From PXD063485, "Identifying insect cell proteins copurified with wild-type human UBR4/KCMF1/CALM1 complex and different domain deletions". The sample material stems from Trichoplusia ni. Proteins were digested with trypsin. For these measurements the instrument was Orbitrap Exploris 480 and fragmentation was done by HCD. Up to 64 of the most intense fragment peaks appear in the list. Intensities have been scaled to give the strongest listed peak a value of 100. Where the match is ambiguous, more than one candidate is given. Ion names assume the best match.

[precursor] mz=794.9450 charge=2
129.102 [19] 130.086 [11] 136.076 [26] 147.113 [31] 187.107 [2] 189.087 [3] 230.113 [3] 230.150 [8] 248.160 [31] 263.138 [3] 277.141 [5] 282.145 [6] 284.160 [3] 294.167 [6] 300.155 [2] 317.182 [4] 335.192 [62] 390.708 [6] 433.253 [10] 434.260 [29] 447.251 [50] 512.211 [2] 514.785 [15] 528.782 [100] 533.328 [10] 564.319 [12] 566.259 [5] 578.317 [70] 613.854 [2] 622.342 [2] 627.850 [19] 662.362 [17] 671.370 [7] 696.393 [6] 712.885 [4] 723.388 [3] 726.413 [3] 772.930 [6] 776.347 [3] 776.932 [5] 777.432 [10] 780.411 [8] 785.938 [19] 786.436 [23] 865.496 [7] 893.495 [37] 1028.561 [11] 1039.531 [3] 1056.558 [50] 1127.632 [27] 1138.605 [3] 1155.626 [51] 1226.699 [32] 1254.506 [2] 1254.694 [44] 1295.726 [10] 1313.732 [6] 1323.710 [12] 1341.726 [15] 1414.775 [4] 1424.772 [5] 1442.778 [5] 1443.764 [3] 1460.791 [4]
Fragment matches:
  147.11 y1 +K
  248.16 y2 +T
  335.19 y3 +S
  434.26 y4 +V
  533.33 y5 +V
  696.39 y6 +Y
  1295.73 y12
  726.41 y13²⁺ +R
  294.17 b2 +HR
  622.34 b5 +LNT
  723.39 b6 +T
  780.41 b7 +G
  390.71 b7²⁺
  893.50 b8 +L
  447.25 b8²⁺
  1056.56 b9 +Y
  528.78 b9²⁺
  1155.63 b10 +V
  578.32 b10²⁺
  1254.69 b11 +V
  627.85 b11²⁺
  1341.73 b12 +S
  671.37 b12²⁺
  1442.78 b13 +T
  129.10 y1-H2O
  130.09 y1-NH3
  230.15 y2-H2O
  317.18 y3-H2O
  277.14 b2-NH3
  1039.53 b9-NH3
  1138.61 b10-NH3
  1323.71 b12-H2O
  662.36 b12-H2O²⁺
  1424.77 b13-H2O
  712.89 b13-H2O²⁺
  865.50 a8
  1028.56 a9
  1127.63 a10
  1226.70 a11
  1313.73 a12
  1414.78 a13
  785.94 prec-H2O²⁺
  786.44 prec-NH3²⁺
  187.11 internal VS
  189.09 internal ST
  263.14 internal YV
  136.08 Imm-Y
Peptide candidates:
1. HRLNTTGLYVVSTK, high, 99%
Formula: C70H117N21O21; Explained intensity: 90%; Backbone bonds with an ion: 11 of 13; Protein match: Protein purity of essence (LOC113494523, A0A7E5VK81); Position in protein: 2400-2413; Order not fixed by the main ion series: L3-T5